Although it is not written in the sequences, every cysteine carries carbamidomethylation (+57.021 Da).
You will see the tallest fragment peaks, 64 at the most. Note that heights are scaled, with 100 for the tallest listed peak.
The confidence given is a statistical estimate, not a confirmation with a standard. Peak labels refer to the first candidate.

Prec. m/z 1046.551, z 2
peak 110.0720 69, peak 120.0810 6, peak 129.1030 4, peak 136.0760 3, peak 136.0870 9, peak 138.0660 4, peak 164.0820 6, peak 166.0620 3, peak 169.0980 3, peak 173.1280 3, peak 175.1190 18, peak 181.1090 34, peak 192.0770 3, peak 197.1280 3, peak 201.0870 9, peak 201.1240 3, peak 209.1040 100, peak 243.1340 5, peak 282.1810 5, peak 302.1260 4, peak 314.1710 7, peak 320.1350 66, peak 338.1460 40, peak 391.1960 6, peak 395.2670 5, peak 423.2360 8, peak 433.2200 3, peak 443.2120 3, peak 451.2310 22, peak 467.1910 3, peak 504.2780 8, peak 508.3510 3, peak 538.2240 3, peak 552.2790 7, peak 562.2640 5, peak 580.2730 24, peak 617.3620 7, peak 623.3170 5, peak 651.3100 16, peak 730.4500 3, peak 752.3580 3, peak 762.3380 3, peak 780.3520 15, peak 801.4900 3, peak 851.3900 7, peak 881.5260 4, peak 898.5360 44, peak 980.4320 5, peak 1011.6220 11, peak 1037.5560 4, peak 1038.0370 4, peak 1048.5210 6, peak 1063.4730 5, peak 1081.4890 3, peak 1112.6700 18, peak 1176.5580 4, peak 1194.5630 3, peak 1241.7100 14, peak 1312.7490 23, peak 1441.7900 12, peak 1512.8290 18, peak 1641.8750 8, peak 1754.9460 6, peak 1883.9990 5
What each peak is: 209.1040 -> b2, 110.0720 -> immonium H, 320.1350 -> b3-H2O, 898.5360 -> y8, 338.1460 -> b3, 181.1090 -> a2, 580.2730 -> b5, 1312.7490 -> y12, 451.2310 -> b4, 1512.8290 -> y14, 175.1190 -> y1, 1112.6700 -> y10, 651.3100 -> b6, 780.3520 -> b7, 1241.7100 -> y11, 1441.7900 -> y13, 1011.6220 -> y9, 201.0870 -> internal AE, 423.2360 -> a4, 1641.8750 -> y15, 504.2780 -> y4, 617.3620 -> y5, 314.1710 -> internal AEL, 851.3900 -> b8, 552.2790 -> a5, 1754.9460 -> y16, 391.1960 -> y3, 1063.4730 -> b10-H2O, 562.2640 -> b5-H2O, 282.1810 -> internal LPA, 623.3170 -> a6, 395.2670 -> internal LPAL, 243.1340 -> internal EL, 980.4320 -> b9, 1883.9990 -> y17, 1176.5580 -> b11-H2O, 1038.0370 -> precursor-NH3++, 169.0980 -> internal PA, 752.3580 -> a7, 730.4500 -> y6, 1081.4890 -> b10, 1194.5630 -> b11, 433.2200 -> b4-H2O, 201.1240 -> internal LS, 801.4900 -> y7, 762.3380 -> b7-H2O, 443.2120 -> internal AELE, 508.3510 -> internal PALLL, 173.1280 -> internal LS-CO
Best hit: HAELEAEAETLPALLLSER [0.99]
Mods: none; Calculated monoisotopic mass: 2091.0848 Da; Intensity explained: 92%; Bonds covered: 16 of 18; Organism: Neurospora crassa; Neutral mass: 2091.087 Da; Stretches of unproven order: H1-A2, S17-E18

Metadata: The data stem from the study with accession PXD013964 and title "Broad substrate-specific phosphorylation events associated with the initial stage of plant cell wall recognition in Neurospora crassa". The sample was sourced from Neurospora crassa. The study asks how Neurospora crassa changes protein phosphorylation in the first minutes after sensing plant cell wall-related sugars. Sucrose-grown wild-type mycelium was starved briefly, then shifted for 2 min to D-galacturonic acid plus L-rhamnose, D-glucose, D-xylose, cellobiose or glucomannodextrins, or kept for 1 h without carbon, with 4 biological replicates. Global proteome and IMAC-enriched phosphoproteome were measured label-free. Conditions of this sample: strain: FGSC 2489; genotype: wild type; medium: Vogel's salts, pre-grown on 2% sucrose; treatment: D-galacturonic acid + L-rhamnose; dose: 1 mM each; time: 2 minute. Peptides were generated by digestion with trypsin. MS instrument: Q Exactive.